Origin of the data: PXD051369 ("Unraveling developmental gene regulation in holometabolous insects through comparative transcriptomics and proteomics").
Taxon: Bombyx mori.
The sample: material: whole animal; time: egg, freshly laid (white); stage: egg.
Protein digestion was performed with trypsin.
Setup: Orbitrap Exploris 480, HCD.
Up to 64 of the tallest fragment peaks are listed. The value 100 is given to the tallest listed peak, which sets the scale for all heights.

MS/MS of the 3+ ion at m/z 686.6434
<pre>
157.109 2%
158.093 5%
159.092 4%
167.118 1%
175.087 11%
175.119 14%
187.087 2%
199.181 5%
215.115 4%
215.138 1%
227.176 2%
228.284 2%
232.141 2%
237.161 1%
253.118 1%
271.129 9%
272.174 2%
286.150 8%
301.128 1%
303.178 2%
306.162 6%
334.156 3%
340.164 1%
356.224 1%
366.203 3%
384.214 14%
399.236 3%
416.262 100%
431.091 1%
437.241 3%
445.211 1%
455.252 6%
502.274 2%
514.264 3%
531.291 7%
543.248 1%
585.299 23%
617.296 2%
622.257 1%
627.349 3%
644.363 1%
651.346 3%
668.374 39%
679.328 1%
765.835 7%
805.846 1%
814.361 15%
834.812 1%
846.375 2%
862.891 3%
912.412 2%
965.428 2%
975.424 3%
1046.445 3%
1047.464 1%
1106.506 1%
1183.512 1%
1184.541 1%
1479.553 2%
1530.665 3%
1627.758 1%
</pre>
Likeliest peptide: FWPPPSYHAENDDNVNR, 0.99
Modifications: none | Molecular formula: C92H124N26O29 | Theoretical neutral mass: 2056.9028 Da | Cleavages seen: 10 of 16 | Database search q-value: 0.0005 | Protein: DRBM domain-containing protein (100499495, A0A8R2C8X4) | Position in protein: 185-201 | Protein's organism: Bombyx mori | Measured neutral mass: 2056.908 Da | Stretches of unproven order: F1-W2, P5-Y7, N11-D12, N14-N16
Peak identities:
<pre>
157.109 2% y1-H2O
158.093 5% y1-NH3
159.092 4% immonium W
167.118 1% ?
175.087 11% ?
175.119 14% y1
187.087 2% ?
199.181 5% ?
215.115 4% ?
215.138 1% ?
227.176 2% ?
228.284 2% ?
232.141 2% ?
237.161 1% ?
253.118 1% ?
271.129 9% ?
272.174 2% ?
286.150 8% ?
301.128 1% ?
303.178 2% ?
306.162 6% a2
334.156 3% b2
340.164 1% ?
356.224 1% ?
366.203 3% ?
384.214 14% ?
399.236 3% ?
416.262 100% ?
431.091 1% ?
437.241 3% ?
445.211 1% int(PPSY)
455.252 6% ?
502.274 2% y4
514.264 3% ?
531.291 7% ?
543.248 1% ?
585.299 23% ?
617.296 2% y5
622.257 1% ?
627.349 3% ?
644.363 1% ?
651.346 3% ?
668.374 39% ?
679.328 1% ?
765.835 7% y13++
805.846 1% y14-NH3++
814.361 15% y14++
834.812 1% ?
846.375 2% y7
862.891 3% y15++
912.412 2% ?
965.428 2% ?
975.424 3% y8
1046.445 3% y9
1047.464 1% ?
1106.506 1% ?
1183.512 1% y10
1184.541 1% ?
1479.553 2% ?
1530.665 3% y13
1627.758 1% ?
</pre>